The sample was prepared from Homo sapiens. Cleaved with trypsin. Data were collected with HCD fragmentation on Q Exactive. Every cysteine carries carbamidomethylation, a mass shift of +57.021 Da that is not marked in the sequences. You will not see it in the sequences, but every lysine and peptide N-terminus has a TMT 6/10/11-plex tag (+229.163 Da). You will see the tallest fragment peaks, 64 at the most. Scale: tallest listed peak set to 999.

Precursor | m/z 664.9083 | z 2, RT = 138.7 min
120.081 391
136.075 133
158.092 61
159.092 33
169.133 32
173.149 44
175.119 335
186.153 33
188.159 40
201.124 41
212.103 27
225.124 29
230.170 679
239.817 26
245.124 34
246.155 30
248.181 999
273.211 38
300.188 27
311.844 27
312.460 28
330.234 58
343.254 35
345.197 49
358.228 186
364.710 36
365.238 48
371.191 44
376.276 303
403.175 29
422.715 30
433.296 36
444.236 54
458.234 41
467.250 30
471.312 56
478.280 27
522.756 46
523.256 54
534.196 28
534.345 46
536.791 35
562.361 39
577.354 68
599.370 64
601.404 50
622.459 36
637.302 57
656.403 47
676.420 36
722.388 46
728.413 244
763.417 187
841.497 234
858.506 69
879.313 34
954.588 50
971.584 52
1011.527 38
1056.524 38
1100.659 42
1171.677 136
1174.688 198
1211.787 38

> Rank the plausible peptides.
QIQELIISR
Confidence in the match: 99%

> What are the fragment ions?
158.092 = y1-NH3 | 175.119 = y1 | 230.170 = tag ion | 245.124 = y2-NH3 | 330.234 = a1 | 358.228 = b1 | 371.191 = int IQE | 471.312 = b2 | 599.370 = b3 | 601.404 = y5 | 728.413 = b4 | 841.497 = b5 | 858.506 = y7 | 954.588 = b6 | 971.584 = y8

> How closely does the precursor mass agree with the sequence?
The theoretical value, m/z 664.9086, yields a relative error of -0.4 ppm.

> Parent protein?
Dual serine/threonine and tyrosine protein kinase (DSTYK, Q6XUX3), residues 463 to 471.